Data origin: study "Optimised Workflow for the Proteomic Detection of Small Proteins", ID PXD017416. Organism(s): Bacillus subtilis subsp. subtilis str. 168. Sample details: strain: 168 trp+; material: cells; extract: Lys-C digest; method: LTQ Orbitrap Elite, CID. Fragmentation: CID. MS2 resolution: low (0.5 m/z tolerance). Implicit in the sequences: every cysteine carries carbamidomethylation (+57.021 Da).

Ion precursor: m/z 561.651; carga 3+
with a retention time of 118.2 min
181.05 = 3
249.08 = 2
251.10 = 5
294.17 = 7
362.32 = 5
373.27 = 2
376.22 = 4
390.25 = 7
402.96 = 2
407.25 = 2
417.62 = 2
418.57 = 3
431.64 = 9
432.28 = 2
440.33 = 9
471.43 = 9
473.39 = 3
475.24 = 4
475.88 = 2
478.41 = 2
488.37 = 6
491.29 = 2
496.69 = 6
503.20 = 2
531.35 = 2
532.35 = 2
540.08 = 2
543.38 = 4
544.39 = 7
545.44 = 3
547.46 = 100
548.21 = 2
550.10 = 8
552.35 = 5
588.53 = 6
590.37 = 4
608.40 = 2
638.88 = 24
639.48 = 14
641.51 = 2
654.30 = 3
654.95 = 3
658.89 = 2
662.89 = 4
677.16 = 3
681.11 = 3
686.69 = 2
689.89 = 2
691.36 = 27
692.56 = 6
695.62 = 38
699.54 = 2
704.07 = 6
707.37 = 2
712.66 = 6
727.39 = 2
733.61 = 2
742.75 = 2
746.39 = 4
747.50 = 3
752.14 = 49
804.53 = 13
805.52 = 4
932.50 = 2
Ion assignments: y13++ (752.14), y12++ (695.62), y6 (691.36), y11++ (638.88), y7 (804.53), b7++ (440.33), b7-H2O++ or b7-NH3++ (431.64), y8++ (471.43), y5 (544.39), b2 (294.17), y10++ (588.53), y6 13C (692.56), b11++ (662.89), y7 13C (805.52), b1 (181.05), y4 (473.39), y5 13C (545.44), b3 (407.25)
Plausible peptides:
  [+43.0058]-HILTSFHLFANVIK (85%)
Mods: carbamylation on the N-terminus
Explained intensity: 47%
Bond coverage: 10 of 13
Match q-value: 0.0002
Source protein: Uncharacterized protein YjoA (yjoA, O34334)
Residues the ladder does not order: S5-F6, V12-K14